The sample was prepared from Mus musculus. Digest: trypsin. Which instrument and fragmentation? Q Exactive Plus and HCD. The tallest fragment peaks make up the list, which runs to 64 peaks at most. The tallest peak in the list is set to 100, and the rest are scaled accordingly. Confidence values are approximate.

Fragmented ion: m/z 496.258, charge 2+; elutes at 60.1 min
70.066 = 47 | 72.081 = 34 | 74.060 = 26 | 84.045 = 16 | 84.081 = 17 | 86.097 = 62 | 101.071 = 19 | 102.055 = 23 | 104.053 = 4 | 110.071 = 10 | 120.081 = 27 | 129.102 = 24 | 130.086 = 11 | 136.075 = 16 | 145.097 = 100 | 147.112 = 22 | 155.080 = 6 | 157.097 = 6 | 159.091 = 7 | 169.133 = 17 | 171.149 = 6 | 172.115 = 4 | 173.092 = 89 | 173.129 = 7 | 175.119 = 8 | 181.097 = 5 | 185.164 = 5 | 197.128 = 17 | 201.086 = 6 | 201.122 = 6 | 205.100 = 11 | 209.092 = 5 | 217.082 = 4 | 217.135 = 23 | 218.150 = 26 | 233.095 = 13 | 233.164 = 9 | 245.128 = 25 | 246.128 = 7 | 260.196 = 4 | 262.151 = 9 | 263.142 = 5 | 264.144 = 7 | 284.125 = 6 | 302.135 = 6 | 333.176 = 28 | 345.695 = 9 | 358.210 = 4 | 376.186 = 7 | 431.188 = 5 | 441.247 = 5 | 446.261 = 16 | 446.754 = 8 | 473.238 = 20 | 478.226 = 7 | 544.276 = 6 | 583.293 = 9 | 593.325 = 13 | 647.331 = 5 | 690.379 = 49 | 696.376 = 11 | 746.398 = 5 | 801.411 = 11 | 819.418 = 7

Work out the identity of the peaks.
147.11 is y1 +K, 218.15 is y2 +A, 333.18 is y3 +D, 446.26 is y4 +I, 593.33 is y5 +F, 690.38 is y6 +P, 345.70 is y6(2+), 819.42 is y7 +E, 173.09 is b2 +TA, 302.14 is b3 +E, 129.10 is y1-H2O, 130.09 is y1-NH3, 201.12 is y2-NH3, 801.41 is y7-H2O, 155.08 is b2-H2O, 284.13 is b3-H2O, 74.06 is a1, 145.10 is a2, 201.09 is internal-AE, 217.14 is internal-PF-CO, 245.13 is internal-PF, 358.21 is internal-PFI, 376.19 is internal-FID, 473.24 is internal-PFID, 544.28 is internal-PFIDA, 70.07 is P immonium, 84.05 is E-H2O immonium, 84.08 is K-NH3 immonium, 86.10 is L/I immonium, 102.06 is E immonium, 120.08 is F immonium

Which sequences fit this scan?
1) TAEPFIDAK [0.99]